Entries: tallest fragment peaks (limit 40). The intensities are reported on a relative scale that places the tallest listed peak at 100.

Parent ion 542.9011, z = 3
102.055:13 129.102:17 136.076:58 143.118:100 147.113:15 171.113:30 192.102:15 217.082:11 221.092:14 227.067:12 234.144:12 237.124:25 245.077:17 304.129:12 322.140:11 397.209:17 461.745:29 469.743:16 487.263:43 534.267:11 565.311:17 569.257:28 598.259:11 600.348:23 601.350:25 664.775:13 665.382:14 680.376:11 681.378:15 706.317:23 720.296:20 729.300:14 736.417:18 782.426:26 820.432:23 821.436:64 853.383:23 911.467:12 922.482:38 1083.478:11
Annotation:
| m/z | ion |
|---|---|
| 147.113 | y(1) +K |
| 234.144 | y(2) +S |
| 397.209 | y(3) +Y |
| 569.257 | y(5) +GD |
| 706.317 | y(6) +H |
| 853.383 | y(7) +F |
| 1083.478 | y(9) +TE |
| 171.113 | b(2) +AV |
| 129.102 | y(1)-H2O |
| 143.118 | a(2) |
| 102.055 | Imm-E |
| 136.076 | Imm-Y |
Putative peptide: AVEDETEFHGDYSK (high, 99%)
Chemical formula: C70H99N17O28
Monoisotopic mass: 1625.6845 Da
Precursor error: -1.9 ppm
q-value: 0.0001
Neutral mass: 1625.681 Da
Order not fixed by the main ion series: A1-V2, E3-E5, T6-E7, G10-D11

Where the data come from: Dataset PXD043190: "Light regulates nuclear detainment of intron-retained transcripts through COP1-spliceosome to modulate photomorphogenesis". Species: Arabidopsis thaliana. Sample conditions: genotype: DCS3 overexpression (HA tag); treatment: immunoprecipitation bait DCS3 (HA tag). Peptides were generated by digestion with trypsin. Data were collected with HCD fragmentation on Orbitrap Fusion.